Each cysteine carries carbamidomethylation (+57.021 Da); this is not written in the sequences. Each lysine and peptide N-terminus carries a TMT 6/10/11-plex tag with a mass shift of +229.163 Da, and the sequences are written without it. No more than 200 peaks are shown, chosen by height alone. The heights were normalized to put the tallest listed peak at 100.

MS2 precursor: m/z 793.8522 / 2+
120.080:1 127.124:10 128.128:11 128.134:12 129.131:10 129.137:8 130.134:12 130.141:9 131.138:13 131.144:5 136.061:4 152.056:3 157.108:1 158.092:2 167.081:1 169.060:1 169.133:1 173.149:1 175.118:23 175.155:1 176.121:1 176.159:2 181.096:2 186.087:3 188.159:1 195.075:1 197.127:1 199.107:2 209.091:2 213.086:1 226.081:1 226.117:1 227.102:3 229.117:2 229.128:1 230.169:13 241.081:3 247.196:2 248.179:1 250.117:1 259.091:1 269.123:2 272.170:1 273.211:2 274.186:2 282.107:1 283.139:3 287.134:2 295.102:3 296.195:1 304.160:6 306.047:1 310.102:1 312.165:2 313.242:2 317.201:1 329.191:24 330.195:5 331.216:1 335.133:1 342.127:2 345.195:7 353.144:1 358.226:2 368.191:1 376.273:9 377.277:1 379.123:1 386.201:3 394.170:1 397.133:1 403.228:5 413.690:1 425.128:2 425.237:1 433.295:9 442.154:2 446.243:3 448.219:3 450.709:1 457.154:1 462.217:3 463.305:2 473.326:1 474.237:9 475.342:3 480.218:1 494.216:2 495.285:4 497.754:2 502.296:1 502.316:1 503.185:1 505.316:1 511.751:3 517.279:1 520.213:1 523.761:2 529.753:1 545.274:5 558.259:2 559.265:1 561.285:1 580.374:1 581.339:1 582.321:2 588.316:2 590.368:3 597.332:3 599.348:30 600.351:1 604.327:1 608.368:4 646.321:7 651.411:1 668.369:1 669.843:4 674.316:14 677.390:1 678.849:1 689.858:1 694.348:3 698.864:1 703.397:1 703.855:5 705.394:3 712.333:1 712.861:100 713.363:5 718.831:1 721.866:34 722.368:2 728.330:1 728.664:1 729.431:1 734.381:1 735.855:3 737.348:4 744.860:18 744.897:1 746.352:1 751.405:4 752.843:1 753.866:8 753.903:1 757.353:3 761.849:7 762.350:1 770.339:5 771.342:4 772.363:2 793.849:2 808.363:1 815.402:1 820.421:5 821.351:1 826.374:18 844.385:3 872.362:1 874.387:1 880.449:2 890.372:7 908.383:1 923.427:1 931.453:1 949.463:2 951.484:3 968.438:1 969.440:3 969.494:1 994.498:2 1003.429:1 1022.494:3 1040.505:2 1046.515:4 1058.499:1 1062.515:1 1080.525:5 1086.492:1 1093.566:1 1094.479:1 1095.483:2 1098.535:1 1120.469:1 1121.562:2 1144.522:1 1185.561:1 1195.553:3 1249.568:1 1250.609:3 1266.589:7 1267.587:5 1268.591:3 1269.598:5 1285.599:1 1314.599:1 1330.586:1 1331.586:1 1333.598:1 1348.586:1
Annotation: y1 (175.118); y2 (304.160); y3 (403.228); y4 (502.296); y5 (599.348); b1 (345.195); b2 (474.237); b3 (545.274); b4 (674.316); b5 (821.351); y1-H2O (157.108); y1-NH3 (158.092); y2-NH3 (287.134); y3-NH3 (386.201); y5-H2O (581.339); y5-NH3 (582.321); y6-H3PO4 (668.369); y7-H3PO4 (815.402); y10-H3PO4 (1144.522); b5-CH4SO (757.353); b6-H3PO4 (890.372); b8-H3PO4 (1086.492); b8-CH4SO (1120.469); b9-H3PO4 (1185.561); b10-H3PO4 (1314.599); b10-CH4SO (1348.586); a1 (317.201); a2 (446.243); a3 (517.279); a4 (646.321); parent-H3PO4++ (744.860); parent-CH4SO++ (761.849); parent++ (793.849); PVV internal (296.195); PVVE internal (425.237); cleaved tag (230.169); reporter (127.124); reporter (128.128); reporter (128.134); reporter (129.131); reporter (129.137); reporter (130.134); reporter (130.141); reporter (131.138); reporter (131.144); y1 13C (176.121); y5 13C (600.351); parent-CH4SO++ 13C (762.350)
Match: DEAEM[Oxidation]S[Phospho]PVVER
How sure: 99%
Other contenders: none close
Chemical formula: C59[13C]4H105N15[15N]O27PS
Calculated mass: 1585.6898 Da
Explained intensity: 36%
Cleavages seen: 10 of 10
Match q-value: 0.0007
Species: Homo sapiens
Precursor neutral mass: 1585.690 Da
Residues the ladder does not order: none

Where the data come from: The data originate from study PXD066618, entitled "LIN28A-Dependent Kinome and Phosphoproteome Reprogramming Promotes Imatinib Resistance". Organism(s): Homo sapiens. Recorded for this sample: material: cells; medium: IMDM with GlutaMAX and 10% fetal bovine serum; extract: pSer/pThr phosphopeptides (Ti4+-IMAC). Cleavage enzyme: trypsin. Spectra were acquired by HCD fragmentation; the instrument was Q Exactive Plus.